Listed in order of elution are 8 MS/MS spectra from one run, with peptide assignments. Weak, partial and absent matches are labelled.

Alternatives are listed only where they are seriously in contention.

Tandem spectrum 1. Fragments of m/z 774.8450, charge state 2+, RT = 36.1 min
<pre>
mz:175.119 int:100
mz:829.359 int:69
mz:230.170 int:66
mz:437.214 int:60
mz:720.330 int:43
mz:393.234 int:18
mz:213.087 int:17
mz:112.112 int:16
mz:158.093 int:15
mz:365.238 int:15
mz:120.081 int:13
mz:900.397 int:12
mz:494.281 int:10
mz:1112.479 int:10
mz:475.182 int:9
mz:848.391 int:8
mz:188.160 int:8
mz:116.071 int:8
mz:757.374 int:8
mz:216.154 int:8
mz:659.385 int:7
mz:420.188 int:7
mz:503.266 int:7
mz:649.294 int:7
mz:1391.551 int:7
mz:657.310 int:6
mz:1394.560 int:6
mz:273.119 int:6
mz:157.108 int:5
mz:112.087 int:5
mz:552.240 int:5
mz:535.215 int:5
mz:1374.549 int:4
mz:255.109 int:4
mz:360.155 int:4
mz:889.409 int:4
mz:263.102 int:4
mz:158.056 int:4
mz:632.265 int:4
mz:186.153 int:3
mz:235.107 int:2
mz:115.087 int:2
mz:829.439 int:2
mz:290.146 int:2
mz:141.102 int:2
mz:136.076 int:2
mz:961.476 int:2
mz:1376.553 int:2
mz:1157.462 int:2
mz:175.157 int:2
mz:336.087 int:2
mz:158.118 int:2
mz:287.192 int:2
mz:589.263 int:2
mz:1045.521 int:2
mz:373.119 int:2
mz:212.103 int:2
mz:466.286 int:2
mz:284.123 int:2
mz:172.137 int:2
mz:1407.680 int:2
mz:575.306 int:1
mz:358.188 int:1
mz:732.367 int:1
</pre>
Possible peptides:
1) [TMT6plex]-YTM[Dioxidation]GDAPDFDR, probability 90%
Peak annotations: 112.087 (immonium R-NH3) | 120.081 (immonium F) | 136.076 (immonium Y) | 157.108 (y1-H2O) | 158.093 (y1-NH3) | 175.119 (y1) | 213.087 (int. PD) | 230.170 (tag ion) | 235.107 (int. DF-CO) | 263.102 (int. DF) | 273.119 (y2-NH3) | 284.123 (int. DAP) | 290.146 (y2) | 336.087 (int. M[Dioxidation]GD) | 360.155 (int. PDF) | 365.238 (a1) | 393.234 (b1) | 420.188 (y3-NH3) | 437.214 (y3) | 466.286 (a2) | 475.182 (int. PDFD) | 494.281 (b2) | 535.215 (y4-NH3) | 552.240 (y4) | 632.265 (y5-NH3) | 649.294 (y5) | 657.310 (b3) | 720.330 (y6) | 829.359 (b5) | 900.397 (b6) | 1112.479 (b8)

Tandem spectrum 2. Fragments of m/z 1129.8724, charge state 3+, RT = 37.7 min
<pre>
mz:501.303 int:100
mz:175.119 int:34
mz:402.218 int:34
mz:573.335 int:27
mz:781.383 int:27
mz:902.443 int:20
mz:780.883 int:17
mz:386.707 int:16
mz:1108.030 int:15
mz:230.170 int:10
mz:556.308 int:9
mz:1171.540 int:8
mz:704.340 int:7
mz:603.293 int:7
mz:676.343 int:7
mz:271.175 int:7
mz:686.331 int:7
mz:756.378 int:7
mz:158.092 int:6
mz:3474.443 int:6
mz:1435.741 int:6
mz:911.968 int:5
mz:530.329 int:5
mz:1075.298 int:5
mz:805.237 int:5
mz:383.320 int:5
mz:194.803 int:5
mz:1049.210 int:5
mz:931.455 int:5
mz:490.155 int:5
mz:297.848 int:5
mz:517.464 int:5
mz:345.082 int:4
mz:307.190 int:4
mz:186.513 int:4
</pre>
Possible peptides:
1) [TMT6plex]-GDGGSTPTPGDSLQNPDTASEALSEPESQRR with an M+2 precursor, probability 90%
Peak annotations: 158.092 (y1-NH3) | 175.119 (y1) | 230.170 (tag ion) | 386.707 (y6(2+)) | 402.218 (b2) | 603.293 (b5) | 676.343 (a6) | 686.331 (b6-H2O) | 704.340 (b6) | 780.883 (y14(2+)) | 781.383 (y14(2+) M+1) | 902.443 (b8) | 1108.030 (y20(2+)) | 1171.540 (b11)

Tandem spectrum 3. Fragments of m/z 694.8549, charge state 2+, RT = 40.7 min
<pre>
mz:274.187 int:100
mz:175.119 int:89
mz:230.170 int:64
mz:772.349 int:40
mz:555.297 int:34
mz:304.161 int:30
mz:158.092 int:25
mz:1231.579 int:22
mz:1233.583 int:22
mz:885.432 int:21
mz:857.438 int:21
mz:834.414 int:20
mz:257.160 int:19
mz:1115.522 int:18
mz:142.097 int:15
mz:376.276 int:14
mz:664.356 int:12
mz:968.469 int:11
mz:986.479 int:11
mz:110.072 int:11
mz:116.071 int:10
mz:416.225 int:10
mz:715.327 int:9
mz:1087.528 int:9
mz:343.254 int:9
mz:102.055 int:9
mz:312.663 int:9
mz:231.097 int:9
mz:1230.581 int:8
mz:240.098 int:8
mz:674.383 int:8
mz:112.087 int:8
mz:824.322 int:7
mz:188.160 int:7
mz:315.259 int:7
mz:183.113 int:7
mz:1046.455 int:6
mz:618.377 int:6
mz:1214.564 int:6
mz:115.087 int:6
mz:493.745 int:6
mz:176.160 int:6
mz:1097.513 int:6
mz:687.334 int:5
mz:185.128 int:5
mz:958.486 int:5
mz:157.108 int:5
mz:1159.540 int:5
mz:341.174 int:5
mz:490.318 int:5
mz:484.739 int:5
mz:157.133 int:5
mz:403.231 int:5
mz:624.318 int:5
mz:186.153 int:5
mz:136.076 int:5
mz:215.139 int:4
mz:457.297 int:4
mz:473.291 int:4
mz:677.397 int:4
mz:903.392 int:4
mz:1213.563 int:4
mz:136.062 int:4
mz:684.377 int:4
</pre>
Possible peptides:
1) [TMT6plex]-LDD[Dehydrated]C[Carbamidomethyl]GLTEVR, probability 45%
2) [TMT6plex]-LD[Dehydrated]DC[Carbamidomethyl]GLTEVR, probability 45%
These differ only in where the modification sits.
Peak annotations, taking the likeliest candidate: 102.055 (immonium E) | 112.087 (immonium R-NH3) | 157.108 (y1-H2O) | 158.092 (y1-NH3) | 175.119 (y1) | 215.139 (int. LT) | 230.170 (tag ion) | 231.097 (int. TE) | 257.160 (y2-NH3) | 274.187 (y2) | 315.259 (a1) | 343.254 (b1) | 403.231 (y3) | 555.297 (b3) | 674.383 (y6) | 687.334 (a4) | 715.327 (b4) | 772.349 (b5) | 834.414 (y7) | 857.438 (a6) | 885.432 (b6) | 958.486 (a7) | 968.469 (b7-H2O) | 986.479 (b7) | 1046.455 (y9) | 1087.528 (a8) | 1097.513 (b8-H2O) | 1115.522 (b8)

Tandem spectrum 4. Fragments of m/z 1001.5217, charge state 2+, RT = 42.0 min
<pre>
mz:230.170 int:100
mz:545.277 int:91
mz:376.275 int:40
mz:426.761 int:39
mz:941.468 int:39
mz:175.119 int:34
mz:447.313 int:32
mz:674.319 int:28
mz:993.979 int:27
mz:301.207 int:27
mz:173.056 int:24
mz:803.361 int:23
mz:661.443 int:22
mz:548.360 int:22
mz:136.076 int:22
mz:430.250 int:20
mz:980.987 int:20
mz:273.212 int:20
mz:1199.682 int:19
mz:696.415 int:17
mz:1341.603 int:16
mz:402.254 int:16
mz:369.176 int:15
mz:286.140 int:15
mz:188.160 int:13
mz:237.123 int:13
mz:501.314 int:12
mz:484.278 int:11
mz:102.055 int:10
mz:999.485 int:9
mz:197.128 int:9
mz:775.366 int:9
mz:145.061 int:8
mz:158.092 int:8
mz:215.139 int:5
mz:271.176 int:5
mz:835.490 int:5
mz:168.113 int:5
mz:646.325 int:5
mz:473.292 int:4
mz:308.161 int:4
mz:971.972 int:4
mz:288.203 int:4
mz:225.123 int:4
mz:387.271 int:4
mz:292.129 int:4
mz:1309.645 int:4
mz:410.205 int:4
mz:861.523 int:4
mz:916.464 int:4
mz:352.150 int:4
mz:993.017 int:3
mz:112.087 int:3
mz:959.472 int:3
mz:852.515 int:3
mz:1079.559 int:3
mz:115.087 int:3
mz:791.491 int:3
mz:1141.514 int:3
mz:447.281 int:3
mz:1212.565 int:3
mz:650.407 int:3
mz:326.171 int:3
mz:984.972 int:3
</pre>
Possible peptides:
1) [TMT6plex]-AEDEEE[Dehydrated]INAELTAK[TMT6plex], probability 85%
Peak annotations: 102.055 (immonium E) | 197.128 (int. E[Dehydrated]I-CO) | 215.139 (int. LT) | 225.123 (int. E[Dehydrated]I) | 230.170 (tag ion) | 273.212 (a1) | 301.207 (b1) | 376.275 (y1) | 402.254 (a2) | 410.205 (int. E[Dehydrated]INA) | 430.250 (b2) | 447.313 (y2) | 545.277 (b3) | 548.360 (y3) | 646.325 (a4) | 661.443 (y4) | 674.319 (b4) | 775.366 (a5) | 803.361 (b5) | 861.523 (y6) | 993.017 (parent-NH3(2+)) | 1141.514 (b8) | 1199.682 (y9) | 1212.565 (b9) | 1341.603 (b10)

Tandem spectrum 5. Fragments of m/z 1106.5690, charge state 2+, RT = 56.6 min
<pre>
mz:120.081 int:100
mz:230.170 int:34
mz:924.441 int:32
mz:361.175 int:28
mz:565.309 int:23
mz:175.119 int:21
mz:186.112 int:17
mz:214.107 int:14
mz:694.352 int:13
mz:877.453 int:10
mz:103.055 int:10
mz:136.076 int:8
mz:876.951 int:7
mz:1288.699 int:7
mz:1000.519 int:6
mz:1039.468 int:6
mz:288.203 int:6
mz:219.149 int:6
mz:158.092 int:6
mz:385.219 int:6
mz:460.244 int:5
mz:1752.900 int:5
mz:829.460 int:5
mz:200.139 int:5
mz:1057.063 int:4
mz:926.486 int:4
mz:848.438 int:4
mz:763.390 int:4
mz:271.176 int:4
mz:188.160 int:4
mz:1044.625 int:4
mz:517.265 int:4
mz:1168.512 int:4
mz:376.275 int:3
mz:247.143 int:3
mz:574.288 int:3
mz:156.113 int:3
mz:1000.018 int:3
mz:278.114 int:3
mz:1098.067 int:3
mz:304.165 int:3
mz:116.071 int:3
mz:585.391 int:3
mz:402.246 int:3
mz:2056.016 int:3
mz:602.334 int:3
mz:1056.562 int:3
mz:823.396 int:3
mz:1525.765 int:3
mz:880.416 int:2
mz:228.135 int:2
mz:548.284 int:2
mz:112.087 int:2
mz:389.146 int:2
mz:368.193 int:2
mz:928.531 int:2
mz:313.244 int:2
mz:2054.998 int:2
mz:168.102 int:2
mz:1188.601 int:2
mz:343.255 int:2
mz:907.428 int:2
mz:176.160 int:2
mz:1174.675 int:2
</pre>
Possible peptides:
1) [TMT6plex]-IFVGGIK[Succinyl]EDTEEYNLR, probability 85%
Peak annotations: 112.087 (immonium R-NH3) | 120.081 (immonium F) | 136.076 (immonium Y) | 158.092 (y1-NH3) | 175.119 (y1) | 200.139 (int. NL-CO) | 219.149 (int. FV-CO) | 228.135 (int. NL) | 230.170 (tag ion) | 247.143 (int. FV) | 271.176 (y2-NH3) | 278.114 (int. YN) | 288.203 (y2) | 304.165 (int. FVG) | 343.255 (b1) | 385.219 (y3-NH3) | 402.246 (y3) | 548.284 (y4-NH3) | 565.309 (y4) | 694.352 (y5) | 823.396 (y6) | 924.441 (y7) | 1039.468 (y8) | 1044.625 (b7) | 1098.067 (parent-NH3(2+)) | 1168.512 (y9) | 1288.699 (b9)

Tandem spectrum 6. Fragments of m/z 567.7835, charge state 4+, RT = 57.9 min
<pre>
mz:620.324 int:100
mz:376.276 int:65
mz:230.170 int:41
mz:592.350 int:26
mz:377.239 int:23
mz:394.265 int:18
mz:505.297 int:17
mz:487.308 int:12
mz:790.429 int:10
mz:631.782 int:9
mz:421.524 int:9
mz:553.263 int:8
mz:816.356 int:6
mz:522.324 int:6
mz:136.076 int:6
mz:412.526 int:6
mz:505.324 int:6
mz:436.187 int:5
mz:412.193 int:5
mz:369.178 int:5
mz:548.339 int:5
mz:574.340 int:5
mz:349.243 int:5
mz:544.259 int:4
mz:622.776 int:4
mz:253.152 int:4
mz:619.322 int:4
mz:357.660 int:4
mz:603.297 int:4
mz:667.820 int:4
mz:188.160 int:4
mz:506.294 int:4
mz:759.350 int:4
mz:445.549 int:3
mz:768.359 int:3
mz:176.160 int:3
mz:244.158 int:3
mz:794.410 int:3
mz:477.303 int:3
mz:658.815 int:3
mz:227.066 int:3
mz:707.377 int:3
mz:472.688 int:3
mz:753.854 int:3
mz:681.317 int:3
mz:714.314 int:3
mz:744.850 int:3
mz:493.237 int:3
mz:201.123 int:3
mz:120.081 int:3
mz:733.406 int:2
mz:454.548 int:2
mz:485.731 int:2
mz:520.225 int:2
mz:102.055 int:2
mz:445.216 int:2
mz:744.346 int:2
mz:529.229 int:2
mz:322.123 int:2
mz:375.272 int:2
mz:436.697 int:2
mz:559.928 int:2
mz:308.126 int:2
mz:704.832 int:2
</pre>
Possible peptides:
1) [TMT6plex]-FQDLGAAYEVLSDSEK[TMT6plex] with a calcium ion in place of two protons (+37.947 Da); the site is not settled, probability 90%
Peak annotations: 102.055 (immonium E) | 120.081 (immonium F) | 136.076 (immonium Y) | 201.123 (int. LS) | 230.170 (tag ion) | 244.158 (y2-H2O(2+)) | 349.243 (a1) | 376.276 (y1) | 377.239 (b1) | 477.303 (a2) | 487.308 (y2-H2O) | 505.297 (b2) | 505.324 (y2) | 574.340 (y3-H2O) | 592.350 (y3) | 603.297 (b3-NH3) | 620.324 (b3) | 707.377 (y4) | 733.406 (b4) | 759.350 (y12-H2O(2+)) | 768.359 (y12(2+)) | 790.429 (b5) | 794.410 (y5)

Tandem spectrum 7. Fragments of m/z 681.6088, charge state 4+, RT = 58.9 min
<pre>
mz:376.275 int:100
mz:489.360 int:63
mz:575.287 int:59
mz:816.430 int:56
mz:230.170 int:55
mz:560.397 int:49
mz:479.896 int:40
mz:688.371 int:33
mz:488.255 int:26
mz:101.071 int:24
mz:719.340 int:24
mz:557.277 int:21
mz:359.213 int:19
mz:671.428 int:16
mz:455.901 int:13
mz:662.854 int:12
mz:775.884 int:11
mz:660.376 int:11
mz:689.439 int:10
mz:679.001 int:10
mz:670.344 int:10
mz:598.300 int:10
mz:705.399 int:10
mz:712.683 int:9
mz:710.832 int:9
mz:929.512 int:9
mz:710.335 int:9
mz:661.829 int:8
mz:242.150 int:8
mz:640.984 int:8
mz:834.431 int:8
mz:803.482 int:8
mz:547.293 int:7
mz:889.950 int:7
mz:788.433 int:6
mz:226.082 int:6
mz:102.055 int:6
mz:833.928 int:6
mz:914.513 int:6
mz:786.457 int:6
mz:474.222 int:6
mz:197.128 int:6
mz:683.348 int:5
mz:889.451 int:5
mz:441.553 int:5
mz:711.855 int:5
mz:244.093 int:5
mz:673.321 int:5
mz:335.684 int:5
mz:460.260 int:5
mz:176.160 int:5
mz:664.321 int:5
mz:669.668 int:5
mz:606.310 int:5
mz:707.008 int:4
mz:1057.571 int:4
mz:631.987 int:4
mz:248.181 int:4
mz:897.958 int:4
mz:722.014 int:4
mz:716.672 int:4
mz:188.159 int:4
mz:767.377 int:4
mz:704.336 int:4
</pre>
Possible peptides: no peptide assigned

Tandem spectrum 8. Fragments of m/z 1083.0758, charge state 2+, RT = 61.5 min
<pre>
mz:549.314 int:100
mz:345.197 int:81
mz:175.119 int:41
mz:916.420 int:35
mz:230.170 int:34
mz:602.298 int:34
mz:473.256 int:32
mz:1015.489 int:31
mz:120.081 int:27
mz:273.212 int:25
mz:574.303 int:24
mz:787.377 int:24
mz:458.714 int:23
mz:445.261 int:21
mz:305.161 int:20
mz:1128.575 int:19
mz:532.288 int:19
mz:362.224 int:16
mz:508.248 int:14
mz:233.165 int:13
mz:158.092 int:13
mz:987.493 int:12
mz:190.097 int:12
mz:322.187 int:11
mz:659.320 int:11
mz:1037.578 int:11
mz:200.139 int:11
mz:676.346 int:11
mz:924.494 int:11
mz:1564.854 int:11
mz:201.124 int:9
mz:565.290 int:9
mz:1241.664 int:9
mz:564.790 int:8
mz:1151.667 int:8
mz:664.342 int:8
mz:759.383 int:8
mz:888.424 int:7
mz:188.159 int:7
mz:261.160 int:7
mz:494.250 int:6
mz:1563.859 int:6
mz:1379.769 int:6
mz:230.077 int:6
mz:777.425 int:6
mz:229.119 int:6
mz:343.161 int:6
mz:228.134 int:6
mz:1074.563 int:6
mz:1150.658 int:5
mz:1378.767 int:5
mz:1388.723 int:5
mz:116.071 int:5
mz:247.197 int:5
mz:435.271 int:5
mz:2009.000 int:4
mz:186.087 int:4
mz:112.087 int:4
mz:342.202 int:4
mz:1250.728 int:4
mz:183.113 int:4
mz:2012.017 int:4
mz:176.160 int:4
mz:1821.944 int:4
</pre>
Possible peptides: unknown

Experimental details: The specimen is from Mus musculus. Recorded for this sample: strain: C57BL/6 background; material: tibialis anterior muscle; health: mixed: healthy and Duchenne muscular dystrophy models; time: 16 weeks of age; multiplexed genotypes: wild type, mdx, mdx52 (3 mice each); fraction: IEF fraction 11. The peptides come from proteins digested with trypsin. The measurements used Q Exactive as the mass spectrometer and HCD for fragmentation.